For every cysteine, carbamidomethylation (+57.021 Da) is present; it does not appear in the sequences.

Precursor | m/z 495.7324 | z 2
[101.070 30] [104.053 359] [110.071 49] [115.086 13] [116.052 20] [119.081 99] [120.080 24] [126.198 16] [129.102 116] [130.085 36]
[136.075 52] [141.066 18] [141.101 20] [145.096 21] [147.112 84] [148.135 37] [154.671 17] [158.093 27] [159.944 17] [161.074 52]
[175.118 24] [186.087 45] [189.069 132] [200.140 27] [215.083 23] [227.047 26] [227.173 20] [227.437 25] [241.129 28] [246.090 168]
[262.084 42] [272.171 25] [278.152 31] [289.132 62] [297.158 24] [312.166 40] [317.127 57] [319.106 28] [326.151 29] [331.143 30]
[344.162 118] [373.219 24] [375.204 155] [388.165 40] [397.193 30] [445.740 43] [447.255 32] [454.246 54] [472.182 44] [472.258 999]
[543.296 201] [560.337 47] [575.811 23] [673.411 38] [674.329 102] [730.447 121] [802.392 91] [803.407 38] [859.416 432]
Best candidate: MGGAMAPPMK
Est. probability: 99%
Lower-ranked matches: n/a
PTMs: none | Calculated mass: 989.4497 Da | Precursor mass error: +0.6 ppm | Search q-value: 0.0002 | Residues the ladder does not order: none
Peak identities:
mz,ion
104.05,M immonium
129.10,y1-18
130.09,y1-17
147.11,y1
161.07,a2
186.09,int GGA
189.07,b2
246.09,b3
278.15,y2
289.13,a4
317.13,b4
326.15,int PPM
331.14,int GAMA
375.20,y3
454.25,y4-18
472.26,y4
543.30,y5
674.33,y6
802.39,y8
859.42,y9

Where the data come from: Protease used: trypsin. Instrument: Orbitrap Fusion Lumos.